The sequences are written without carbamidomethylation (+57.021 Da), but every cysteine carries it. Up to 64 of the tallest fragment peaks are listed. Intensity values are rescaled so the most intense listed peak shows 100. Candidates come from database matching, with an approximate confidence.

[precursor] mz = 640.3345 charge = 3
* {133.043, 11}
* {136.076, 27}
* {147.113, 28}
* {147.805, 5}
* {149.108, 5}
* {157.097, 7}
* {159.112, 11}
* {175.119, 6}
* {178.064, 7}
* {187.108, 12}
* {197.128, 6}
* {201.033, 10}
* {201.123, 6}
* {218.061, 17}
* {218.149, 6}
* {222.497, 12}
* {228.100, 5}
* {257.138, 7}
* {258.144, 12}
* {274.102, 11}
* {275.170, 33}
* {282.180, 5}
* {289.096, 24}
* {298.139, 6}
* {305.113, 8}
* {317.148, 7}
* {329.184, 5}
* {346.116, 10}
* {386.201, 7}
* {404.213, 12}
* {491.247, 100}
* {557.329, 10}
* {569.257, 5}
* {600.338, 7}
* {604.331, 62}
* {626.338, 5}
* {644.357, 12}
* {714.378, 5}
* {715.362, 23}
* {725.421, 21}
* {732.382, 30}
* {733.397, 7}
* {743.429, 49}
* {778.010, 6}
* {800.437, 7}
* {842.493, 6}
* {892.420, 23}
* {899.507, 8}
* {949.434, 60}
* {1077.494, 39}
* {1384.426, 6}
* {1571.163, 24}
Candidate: VSIKESVVGAGCQISEGAK (prob. 0.99)
Modified residues: only the fixed ones
Chemical formula: C80H139N23O29S
Mass error: -0.7 ppm
Matched intensity: 78%
Bond coverage: 15 of 18
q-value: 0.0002
Precursor neutral mass: 1917.982 Da
Order taken from the database: V1-S2, I3-E5
Matched peaks:
147.113 y1
218.149 y2
275.170 y3
404.213 y4
491.247 y5
604.331 y6
732.382 y7
892.420 y8
949.434 y9
1077.494 y11
187.108 b2
557.329 b5
644.357 b6
743.429 b7
842.493 b8
899.507 b9
201.123 y2-NH3
258.144 y3-NH3
386.201 y4-H2O
714.378 y7-H2O
715.362 y7-NH3
282.180 b3-H2O
725.421 b7-H2O
159.112 a2
157.097 int(VG)
218.061 int(GC)
274.102 int(SEG)
289.096 int(CQ)
346.116 int(GCQ)
133.043 imm. C(cam)

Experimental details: Organism(s): Verticillium dahliae JR2. Experimental condition: strain: JR2; material: mycelium; medium: potato dextrose medium; time: 5 days growth; extract: GFP-Trap pull-down eluate. The proteins underwent trypsin digestion. The peptides were measured on Q Exactive HF. Where isotope peaks gave a fragment's charge, it was converted to its singly charged m/z.